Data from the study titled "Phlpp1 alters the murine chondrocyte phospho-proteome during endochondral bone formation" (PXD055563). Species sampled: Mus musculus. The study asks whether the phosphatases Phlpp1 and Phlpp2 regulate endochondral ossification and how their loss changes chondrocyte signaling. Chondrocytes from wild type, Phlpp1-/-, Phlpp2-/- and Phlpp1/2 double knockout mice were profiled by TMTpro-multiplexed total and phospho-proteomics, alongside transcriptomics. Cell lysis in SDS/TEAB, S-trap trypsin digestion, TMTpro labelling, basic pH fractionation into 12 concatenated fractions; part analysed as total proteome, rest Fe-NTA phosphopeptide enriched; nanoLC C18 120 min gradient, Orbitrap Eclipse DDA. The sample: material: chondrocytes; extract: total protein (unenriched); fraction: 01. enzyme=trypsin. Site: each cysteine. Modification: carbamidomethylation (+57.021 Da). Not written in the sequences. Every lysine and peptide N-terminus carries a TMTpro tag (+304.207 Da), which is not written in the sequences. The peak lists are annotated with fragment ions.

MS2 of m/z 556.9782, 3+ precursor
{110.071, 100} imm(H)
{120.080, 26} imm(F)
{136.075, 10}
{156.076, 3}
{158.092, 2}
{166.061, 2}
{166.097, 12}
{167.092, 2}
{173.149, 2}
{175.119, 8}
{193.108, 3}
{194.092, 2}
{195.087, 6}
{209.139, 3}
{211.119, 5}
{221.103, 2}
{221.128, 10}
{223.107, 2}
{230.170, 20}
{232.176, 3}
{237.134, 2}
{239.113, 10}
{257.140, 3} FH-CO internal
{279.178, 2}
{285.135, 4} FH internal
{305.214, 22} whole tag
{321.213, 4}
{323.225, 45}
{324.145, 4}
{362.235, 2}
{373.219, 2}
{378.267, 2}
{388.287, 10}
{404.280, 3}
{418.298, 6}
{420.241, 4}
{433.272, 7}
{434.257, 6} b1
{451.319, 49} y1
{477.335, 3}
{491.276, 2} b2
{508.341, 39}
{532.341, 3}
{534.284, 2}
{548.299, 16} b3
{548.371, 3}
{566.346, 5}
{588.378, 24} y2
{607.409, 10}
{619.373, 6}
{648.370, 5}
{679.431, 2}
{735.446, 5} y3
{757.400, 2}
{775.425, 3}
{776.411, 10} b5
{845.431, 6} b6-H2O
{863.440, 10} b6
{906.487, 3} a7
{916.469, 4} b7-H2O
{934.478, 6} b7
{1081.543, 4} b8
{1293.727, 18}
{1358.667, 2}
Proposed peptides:
1. EGGVESAFHK: 0.99
Modifications: only the fixed ones; Formula: C62[13C]14H119N15[15N]4O22; Monoisotopic mass: 1667.9128 Da; Explained intensity: 50%; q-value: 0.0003; Protein match: Macrophage-capping protein (Capg, P24452); Taxon: Mus musculus; Observed mass: 1667.913 Da